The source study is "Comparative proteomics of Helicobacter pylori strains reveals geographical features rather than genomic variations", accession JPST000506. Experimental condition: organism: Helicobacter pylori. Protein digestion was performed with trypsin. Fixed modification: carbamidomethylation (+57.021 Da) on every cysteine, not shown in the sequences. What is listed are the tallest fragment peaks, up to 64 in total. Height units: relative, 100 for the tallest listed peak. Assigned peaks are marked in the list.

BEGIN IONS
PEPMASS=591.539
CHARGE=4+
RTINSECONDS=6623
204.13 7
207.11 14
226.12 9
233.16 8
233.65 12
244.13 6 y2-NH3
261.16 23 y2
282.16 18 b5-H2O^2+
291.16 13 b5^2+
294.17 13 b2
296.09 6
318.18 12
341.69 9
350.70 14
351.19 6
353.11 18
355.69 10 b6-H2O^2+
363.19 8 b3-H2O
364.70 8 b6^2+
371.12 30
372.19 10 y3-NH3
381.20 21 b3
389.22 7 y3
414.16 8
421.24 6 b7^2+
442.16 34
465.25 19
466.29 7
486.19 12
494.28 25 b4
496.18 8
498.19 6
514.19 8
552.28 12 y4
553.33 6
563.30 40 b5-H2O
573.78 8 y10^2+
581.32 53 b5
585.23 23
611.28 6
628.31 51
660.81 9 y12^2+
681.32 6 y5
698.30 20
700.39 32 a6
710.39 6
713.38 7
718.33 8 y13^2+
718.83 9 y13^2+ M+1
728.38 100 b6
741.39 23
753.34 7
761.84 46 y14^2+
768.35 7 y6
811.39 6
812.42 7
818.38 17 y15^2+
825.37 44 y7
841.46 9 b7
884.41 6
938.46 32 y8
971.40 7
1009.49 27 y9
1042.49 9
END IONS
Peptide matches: {"RHSLSFLSDSSHALGSEYQNK": 0.99}
Modified residues: none
Molecular formula: C101H155N31O35
Intensity explained: 60%
Backbone bonds with an ion: 17 of 20
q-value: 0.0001